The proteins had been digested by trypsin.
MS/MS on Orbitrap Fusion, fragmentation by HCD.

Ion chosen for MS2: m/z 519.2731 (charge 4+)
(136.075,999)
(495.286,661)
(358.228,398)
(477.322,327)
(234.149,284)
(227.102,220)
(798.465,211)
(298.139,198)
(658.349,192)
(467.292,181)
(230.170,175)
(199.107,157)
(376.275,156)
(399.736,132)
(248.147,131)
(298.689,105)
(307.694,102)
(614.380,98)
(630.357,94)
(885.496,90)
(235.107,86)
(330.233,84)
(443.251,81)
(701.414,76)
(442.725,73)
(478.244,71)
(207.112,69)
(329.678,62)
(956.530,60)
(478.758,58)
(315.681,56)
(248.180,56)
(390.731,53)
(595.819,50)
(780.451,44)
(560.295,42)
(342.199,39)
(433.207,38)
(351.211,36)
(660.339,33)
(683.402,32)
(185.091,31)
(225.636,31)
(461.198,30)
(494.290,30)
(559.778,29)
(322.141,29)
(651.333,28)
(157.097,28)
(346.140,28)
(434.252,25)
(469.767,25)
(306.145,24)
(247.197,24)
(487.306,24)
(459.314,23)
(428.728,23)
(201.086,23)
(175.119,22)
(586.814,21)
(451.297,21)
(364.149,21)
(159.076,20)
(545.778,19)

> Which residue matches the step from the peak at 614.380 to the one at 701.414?
The spacing of 87.034 matches serine (S), whose residue mass is 87.032.

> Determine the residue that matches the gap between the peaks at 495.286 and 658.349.
Measured gap 163.063 versus residue mass 163.063: a match to tyrosine (Y).

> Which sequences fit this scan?
(+229.16)-QHYPEAYASPSHTK(+229.16)
P(correct): 0.99

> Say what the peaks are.
136.075 (Y immonium); 157.097 (internal SP-28); 159.076 (internal AS); 185.091 (internal SP); 199.107 (internal PE-28); 201.086 (internal EA); 207.112 (internal AY-28); 227.102 (internal PE); 230.170 (intact tag); 235.107 (internal AY); 248.147 (b2(2+)); 298.139 (internal PEA); 298.689 (y3-18(2+)); 306.145 (internal AYA); 307.694 (y3(2+)); 322.141 (internal YAS); 329.678 (b3(2+)); 330.233 (a1); 346.140 (internal EAY-18); 351.211 (y4(2+)); 358.228 (b1); 364.149 (internal EAY); 376.275 (y1); 390.731 (y5-18(2+)); 399.736 (y5(2+)); 442.725 (b5(2+)); 443.251 (y6(2+)); 459.314 (y2-18); 461.198 (internal YPEA); 467.292 (a2); 469.767 (y7-18(2+)); 477.322 (y2); 478.244 (b6(2+)); 495.286 (b2); 559.778 (b7(2+)); 586.814 (y9-18(2+)); 595.819 (y9(2+)); 614.380 (y3); 630.357 (a3); 651.333 (y10-18(2+)); 658.349 (b3); 660.339 (y10(2+)); 683.402 (y4-18); 701.414 (y4); 780.451 (y5-18); 798.465 (y5); 885.496 (y6); 956.530 (y7)